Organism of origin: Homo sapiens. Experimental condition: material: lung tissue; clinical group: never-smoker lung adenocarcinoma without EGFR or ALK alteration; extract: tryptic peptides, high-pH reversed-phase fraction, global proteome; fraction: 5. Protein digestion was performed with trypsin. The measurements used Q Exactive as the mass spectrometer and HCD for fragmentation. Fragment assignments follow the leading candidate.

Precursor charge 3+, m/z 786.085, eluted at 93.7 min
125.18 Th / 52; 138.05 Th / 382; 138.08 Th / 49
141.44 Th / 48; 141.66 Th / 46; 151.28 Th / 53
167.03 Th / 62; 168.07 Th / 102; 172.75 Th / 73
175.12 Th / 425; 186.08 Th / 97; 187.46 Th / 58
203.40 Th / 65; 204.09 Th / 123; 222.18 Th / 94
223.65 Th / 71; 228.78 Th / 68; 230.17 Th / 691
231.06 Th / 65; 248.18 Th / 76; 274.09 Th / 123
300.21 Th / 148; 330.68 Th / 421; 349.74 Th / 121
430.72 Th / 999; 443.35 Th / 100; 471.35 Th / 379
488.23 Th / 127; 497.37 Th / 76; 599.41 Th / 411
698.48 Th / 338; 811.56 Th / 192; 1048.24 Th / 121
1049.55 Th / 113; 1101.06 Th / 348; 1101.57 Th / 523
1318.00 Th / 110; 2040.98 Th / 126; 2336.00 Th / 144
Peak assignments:
y1 +R 175.12
y5++ 330.68
y7++ +AE 430.72
y8++ +D 488.23
b2 +K[+229.1629]I 471.35
b3 +Q 599.41
b3++ 300.21
b4 +V 698.48
b4++ 349.74
b5 +L 811.56
a2 443.35
intact tag 230.17
Possible peptides:
#1 K[+229.1629]IQVLQQQADDAEERAER (confidence 85%)
Modified residues: a TMT 6/10/11-plex tag on K1
Molecular formula: C95[13C]4H167N30[15N]O35
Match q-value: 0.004
Stretches of unproven order: K1-I2, Q6-D10, A12-E13, E14-E17